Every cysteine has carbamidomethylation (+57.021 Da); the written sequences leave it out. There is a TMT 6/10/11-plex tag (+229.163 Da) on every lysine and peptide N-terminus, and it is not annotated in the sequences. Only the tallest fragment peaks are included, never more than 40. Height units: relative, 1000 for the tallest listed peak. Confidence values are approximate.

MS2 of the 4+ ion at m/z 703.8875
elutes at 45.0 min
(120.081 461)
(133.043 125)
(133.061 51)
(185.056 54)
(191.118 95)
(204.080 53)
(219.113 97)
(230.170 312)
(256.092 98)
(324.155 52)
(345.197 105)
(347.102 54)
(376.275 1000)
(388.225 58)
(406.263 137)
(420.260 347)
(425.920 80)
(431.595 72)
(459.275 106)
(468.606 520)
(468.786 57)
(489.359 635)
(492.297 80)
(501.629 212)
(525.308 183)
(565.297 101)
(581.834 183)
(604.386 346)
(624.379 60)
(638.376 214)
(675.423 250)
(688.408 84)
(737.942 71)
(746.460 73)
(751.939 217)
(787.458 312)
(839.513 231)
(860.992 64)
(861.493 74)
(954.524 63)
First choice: DKHPPELQVAFADCAADIK
ID confidence: confident
Could also be: none found
Mods: only the fixed ones | Elemental formula: C117[13C]12H205N28[15N]3O36S | Precursor error: +0.4 ppm | Precursor neutral mass: 2811.521 Da | Order not fixed by the main ion series: K2-H3, P5-E6, A12-C14
Annotated peaks:
376.275	y1+
489.359	y2+
604.386	y3+
675.423	y4+
746.460	y5+
345.197	b1+
839.513	b3+
420.260	b3++
468.786	b4++
581.834	b6++
388.225	b6+++
638.376	b7++
425.920	b7+++
468.606	b8+++
751.939	b9++
501.629	b9+++
787.458	b10++
525.308	b10+++
860.992	b11++
191.118	internal-AF-CO
219.113	internal-AF
324.155	internal-PPE
347.102	internal-ADC
565.297	internal-PPELQ
120.081	immonium F
133.043	immonium C(cam)
230.170	intact tag
861.493	b11++ iso1

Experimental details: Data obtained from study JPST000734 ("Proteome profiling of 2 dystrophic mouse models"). The material is from Mus musculus. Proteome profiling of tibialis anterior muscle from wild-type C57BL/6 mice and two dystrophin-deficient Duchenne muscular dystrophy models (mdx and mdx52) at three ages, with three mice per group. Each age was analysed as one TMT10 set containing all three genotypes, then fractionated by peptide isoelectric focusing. Recorded for this sample: strain: C57BL/6 background; material: tibialis anterior muscle; health: mixed: healthy and Duchenne muscular dystrophy models; multiplexed genotypes: wild type, mdx, mdx52 (3 mice each); fraction: IEF fraction 57. Digestion of the proteins employed trypsin. Fragmentation: HCD; instrument: Q Exactive.